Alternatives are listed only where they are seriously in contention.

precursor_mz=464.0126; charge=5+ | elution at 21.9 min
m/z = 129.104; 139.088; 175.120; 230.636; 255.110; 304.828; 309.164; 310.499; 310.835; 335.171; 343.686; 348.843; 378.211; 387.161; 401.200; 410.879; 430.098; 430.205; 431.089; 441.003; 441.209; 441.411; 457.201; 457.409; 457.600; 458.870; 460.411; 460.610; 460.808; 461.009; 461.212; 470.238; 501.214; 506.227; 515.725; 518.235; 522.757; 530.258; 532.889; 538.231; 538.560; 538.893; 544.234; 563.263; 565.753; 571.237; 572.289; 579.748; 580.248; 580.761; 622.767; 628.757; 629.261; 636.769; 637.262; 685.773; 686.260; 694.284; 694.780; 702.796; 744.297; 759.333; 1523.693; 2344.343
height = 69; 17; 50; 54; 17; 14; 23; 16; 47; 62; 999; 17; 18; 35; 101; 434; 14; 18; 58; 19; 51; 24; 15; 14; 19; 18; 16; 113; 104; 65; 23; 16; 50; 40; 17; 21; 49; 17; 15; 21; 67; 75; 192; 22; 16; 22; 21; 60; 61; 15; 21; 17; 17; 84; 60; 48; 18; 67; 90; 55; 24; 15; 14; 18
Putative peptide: DRDNQDREENDKDPERER (prob. 99%)
Elemental formula: C88H142N34O40
Calculated monoisotopic mass: 2315.0123 Da
Intensity explained: 65%
Bond coverage: 11 of 17
Species: Homo sapiens
Interpreted peaks: 175.12 y1 | 230.64 y3++ | 255.11 b2-NH3 | 310.50 y7+++ | 335.17 y5-NH3++ | 343.69 y5++ | 348.84 y8+++ | 387.16 b3 | 401.20 y6++ | 460.41 precursor-H2O^5 | 460.61 precursor-NH3^5 | 460.81 precursor-NH3^5 iso1 | 461.01 precursor-NH3^5 iso2 | 461.21 precursor-NH3^5 iso3 | 501.21 b4 | 506.23 b8-H2O++ | 522.76 y8++ | 544.23 b13+++ | 563.26 y13+++ | 571.24 b9-NH3++ | 572.29 y4-NH3 | 579.75 b9++ | 580.25 b9++ iso1 | 629.26 b5 | 636.77 b10++ | 685.77 b11-NH3++ | 694.28 b11++ | 694.78 b11++ iso1 | 744.30 b6

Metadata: In terms of species, the sample is from Homo sapiens. Digestion protease: trypsin. Note that fragmentation was by HCD.